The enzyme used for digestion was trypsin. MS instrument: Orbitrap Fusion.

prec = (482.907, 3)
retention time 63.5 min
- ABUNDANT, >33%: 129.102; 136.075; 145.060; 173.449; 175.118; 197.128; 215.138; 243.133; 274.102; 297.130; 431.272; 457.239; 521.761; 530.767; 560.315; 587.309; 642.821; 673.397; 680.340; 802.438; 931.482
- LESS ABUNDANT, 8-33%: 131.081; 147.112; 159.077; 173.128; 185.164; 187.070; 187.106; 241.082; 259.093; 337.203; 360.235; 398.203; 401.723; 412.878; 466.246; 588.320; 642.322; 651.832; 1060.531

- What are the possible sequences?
  SGEIEEELEAGKR (99%)

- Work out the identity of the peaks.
  b2 (145.06), GE-CO internal (159.08), y1 (175.12), GE internal (187.07), EI-CO internal (215.14), EE-H2O internal (241.08), EI internal (243.13), EE internal (259.09), b3 (274.10), y6^2 (337.20), y3 (360.24), y7^2 (401.72), y4 (431.27), y8-H2O^2 (457.24), y8^2 (466.25), y9-H2O^2 (521.76), y9^2 (530.77), y5 (560.32), y10^2 (587.31), y11-H2O^2 (642.82), y11^2 (651.83), y6 (673.40), y12^2 (680.34), y7 (802.44), y8 (931.48), y9 (1060.53)